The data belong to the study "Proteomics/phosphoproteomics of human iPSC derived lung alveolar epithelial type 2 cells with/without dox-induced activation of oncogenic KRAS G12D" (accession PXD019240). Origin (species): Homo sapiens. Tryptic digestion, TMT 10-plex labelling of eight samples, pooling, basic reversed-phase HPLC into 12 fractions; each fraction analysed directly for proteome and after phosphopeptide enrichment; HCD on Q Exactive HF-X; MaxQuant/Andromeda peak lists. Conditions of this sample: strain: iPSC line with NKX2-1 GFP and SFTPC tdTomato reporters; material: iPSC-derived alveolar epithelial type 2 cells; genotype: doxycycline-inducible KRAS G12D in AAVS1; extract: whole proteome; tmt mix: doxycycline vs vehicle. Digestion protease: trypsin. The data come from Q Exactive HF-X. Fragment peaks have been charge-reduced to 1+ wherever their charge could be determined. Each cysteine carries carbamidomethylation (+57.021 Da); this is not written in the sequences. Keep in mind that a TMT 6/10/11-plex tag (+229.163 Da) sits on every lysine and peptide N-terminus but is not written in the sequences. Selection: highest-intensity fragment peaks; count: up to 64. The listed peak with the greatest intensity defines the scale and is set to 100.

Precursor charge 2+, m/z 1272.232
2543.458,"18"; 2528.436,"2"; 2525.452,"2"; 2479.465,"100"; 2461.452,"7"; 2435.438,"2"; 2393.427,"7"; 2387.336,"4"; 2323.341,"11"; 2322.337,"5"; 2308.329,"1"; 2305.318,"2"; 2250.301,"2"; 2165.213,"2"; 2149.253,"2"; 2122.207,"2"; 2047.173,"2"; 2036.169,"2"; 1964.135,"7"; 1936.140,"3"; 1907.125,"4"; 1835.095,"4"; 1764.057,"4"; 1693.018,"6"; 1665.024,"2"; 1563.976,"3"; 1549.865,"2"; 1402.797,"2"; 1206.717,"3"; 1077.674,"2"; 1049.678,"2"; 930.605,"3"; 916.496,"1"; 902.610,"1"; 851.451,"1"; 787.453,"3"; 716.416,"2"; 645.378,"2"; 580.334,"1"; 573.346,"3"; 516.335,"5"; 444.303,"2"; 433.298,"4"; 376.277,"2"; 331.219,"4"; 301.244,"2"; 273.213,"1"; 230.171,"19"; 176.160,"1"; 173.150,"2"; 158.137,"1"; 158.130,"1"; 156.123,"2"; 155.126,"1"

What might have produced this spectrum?
TIEKFEKEAAEM(+15.99)GK
Confidence: 0.99

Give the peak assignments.
* 376.28 = y1
* 433.30 = y2
* 580.33 = y3
* 851.45 = y6
* 331.22 = b1
* 444.30 = b2
* 573.35 = b3
* 930.61 = b4
* 1077.67 = b5
* 1206.72 = b6
* 1563.98 = b7
* 1693.02 = b8
* 1764.06 = b9
* 1835.10 = b10
* 1964.14 = b11
* 516.34 = y3-CH4SO
* 645.38 = y4-CH4SO
* 716.42 = y5-CH4SO
* 787.45 = y6-CH4SO
* 916.50 = y7-CH4SO
* 1402.80 = y9-CH4SO
* 1549.87 = y10-CH4SO
* 1907.13 = y11-CH4SO
* 2036.17 = y12-CH4SO
* 2149.25 = y13-CH4SO
* 2047.17 = b12-CH4SO
* 902.61 = a4
* 1049.68 = a5
* 1665.02 = a8
* 1936.14 = a11
* 2543.46 = p
* 230.17 = tag ion

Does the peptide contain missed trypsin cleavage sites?
missed=2; after K4 and K7.